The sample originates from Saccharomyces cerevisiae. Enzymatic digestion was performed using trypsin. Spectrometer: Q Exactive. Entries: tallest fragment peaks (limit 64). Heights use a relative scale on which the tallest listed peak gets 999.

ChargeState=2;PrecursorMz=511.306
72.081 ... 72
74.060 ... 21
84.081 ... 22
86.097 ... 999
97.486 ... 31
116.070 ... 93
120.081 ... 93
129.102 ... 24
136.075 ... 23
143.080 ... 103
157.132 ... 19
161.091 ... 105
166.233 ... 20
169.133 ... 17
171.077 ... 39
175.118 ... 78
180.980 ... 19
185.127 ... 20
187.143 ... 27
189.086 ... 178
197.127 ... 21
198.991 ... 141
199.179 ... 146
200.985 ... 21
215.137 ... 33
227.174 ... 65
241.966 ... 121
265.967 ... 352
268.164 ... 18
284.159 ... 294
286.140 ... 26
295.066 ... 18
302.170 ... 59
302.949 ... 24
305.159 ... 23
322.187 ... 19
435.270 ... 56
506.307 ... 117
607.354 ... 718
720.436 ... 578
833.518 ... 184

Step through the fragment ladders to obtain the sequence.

The precursor, m/z 511.306 with charge state 2+, has neutral mass 1020.597 Da.

Here is the y series, read from the C-terminus and starting from water plus a proton (19.018):
y1 175.118: +156.100 = R
y2 322.187: +147.069 = F
y3 435.270: +113.083 = L/I
y4 506.307: +71.037 = A
y5 607.354: +101.047 = T
y6 720.436: +113.082 = L/I
y7 833.518: +113.082 = L/I
Whole peptide (MH+) minus the last y ion: 188.09 = a gap, perhaps S + T

b series, N-terminal residue first, counted from a proton (1.007):
b2 189.086: +188.079 = a gap, perhaps G + M, or S + T
b3 302.170: +113.084 = L/I

Putting the steps together: [188.079 Da]LLTALFR. This is not a full sequence. Leu and Ile weigh the same, so both are written L.

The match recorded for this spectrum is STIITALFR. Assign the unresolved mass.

The gap of 188.079 is ST, calculated 188.080.
Its calculated mass is 1020.597 Da, and the precursor gives 1020.597.

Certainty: secure
Labelled peaks: {"imm T": 74.060, "imm L/I": 86.097, "imm F": 120.081, "internal AL-28": 157.132, "a2": 161.091, "b2-18": 171.077, "y1": 175.118, "internal AL": 185.127, "internal TI-28": 187.143, "b2": 189.086, "internal TI-18": 197.127, "internal II-28": 199.179, "internal TI": 215.137, "internal II": 227.174, "b3-18": 284.159, "b3": 302.170, "y2-17": 305.159, "y2": 322.187, "y3": 435.270, "y4": 506.307, "y5": 607.354, "y6": 720.436, "y7": 833.518}